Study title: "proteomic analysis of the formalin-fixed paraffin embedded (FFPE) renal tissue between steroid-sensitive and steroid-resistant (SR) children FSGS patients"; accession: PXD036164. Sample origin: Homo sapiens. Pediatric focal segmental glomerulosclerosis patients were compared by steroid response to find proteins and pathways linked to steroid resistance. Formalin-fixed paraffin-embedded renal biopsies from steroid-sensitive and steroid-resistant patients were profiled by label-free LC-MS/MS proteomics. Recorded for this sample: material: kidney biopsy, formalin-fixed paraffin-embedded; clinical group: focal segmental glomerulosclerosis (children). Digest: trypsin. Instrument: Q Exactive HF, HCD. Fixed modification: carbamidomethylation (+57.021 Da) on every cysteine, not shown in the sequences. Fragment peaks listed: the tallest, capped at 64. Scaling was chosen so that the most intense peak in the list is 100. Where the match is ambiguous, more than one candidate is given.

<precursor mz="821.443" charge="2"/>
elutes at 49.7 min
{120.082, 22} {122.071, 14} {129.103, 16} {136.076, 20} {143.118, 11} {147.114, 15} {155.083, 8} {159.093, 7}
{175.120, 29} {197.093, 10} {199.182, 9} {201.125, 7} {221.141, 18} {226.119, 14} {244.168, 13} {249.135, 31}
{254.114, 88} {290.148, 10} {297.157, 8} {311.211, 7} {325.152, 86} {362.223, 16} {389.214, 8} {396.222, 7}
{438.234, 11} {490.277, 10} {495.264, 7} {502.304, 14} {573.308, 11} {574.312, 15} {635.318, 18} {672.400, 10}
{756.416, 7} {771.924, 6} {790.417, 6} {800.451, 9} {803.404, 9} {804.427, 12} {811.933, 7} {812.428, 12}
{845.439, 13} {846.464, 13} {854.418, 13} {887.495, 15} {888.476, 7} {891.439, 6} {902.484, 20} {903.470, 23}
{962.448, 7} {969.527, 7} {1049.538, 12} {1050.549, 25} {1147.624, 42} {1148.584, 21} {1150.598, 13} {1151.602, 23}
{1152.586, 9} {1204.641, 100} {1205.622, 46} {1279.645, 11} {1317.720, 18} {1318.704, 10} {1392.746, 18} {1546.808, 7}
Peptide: [Formyl]-APGAIGPYSQAVLVDR
Conf.: very likely
Could also be: none found
PTMs: formylation on the N-terminus
Theoretical neutral mass: 1640.8522 Da
Intensity explained: 51%
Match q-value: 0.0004
Organism: Homo sapiens
Measured neutral mass: 1640.871 Da
Order not fixed by the main ion series: A11-V12
Interpreted peaks: y11 at 1204.64; b3 at 254.11; b4 at 325.15; y10 at 1147.62; y1 at 175.12; y9 at 1050.55; imm(Y) at 136.08; y12 at 1317.72; y8 at 887.50; y10++ at 574.31; y4 at 502.30; a3 at 226.12; prec-H2O++ at 812.43; b5 at 438.23; y6 at 672.40; b2 at 197.09; y2 at 290.15; y7 at 800.45; a4 at 297.16; int. PG at 155.08; y3 at 389.21; b6 at 495.26; y15++ at 771.92